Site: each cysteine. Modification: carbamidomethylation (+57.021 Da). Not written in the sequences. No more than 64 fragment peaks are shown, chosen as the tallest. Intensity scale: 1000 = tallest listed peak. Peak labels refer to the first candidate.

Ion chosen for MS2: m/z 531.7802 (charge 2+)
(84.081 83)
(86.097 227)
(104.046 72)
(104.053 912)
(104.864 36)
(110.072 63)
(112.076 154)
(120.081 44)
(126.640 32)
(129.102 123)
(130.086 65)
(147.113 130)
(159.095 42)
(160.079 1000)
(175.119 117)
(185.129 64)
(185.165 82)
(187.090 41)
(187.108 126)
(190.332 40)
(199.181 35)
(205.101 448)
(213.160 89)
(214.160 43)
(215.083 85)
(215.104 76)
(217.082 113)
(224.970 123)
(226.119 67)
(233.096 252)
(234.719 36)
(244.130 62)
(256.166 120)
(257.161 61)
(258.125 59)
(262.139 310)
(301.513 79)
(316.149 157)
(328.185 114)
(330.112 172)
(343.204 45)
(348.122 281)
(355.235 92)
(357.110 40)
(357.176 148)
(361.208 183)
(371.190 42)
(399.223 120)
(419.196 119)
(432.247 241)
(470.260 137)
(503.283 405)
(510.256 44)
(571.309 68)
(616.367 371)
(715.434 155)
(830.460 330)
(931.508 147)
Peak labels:
imm K-NH3	84.081
imm L/I	86.097
imm M	104.053
y1-H2O	129.102
y1-NH3	130.086
y1	147.113
internal IA	185.129
internal VI-CO	185.165
internal DV-CO	187.108
a2	205.101
internal VI	213.160
b2-H2O	215.083
internal DV	215.104
internal TD	217.082
b2	233.096
y2-H2O	244.130
internal IAA	256.166
y2	262.139
internal TDV	316.149
internal DVI	328.185
b3-H2O	330.112
b3	348.122
internal VIAA	355.235
internal AAVD	357.176
y3	361.208
internal DVIA	399.223
y4	432.247
y5	503.283
y6	616.367
y7	715.434
y8	830.460
y9	931.508
ID: MTDVIAAVDK - secure, 99%
Modified residues: none
Chemical formula: C45H79N11O16S
Calculated mass: 1061.5427 Da
Error: +3.0 ppm
Share of listed intensity explained: 70%
Organism: Streptomyces peucetius
Residues whose order the peaks leave open: none

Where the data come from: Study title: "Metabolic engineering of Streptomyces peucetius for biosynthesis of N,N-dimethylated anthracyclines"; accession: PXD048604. The sample derives from Streptomyces peucetius subsp. caesius. Digestion protease: trypsin. Acquisition details: instrument Q Exactive HF, fragmentation HCD.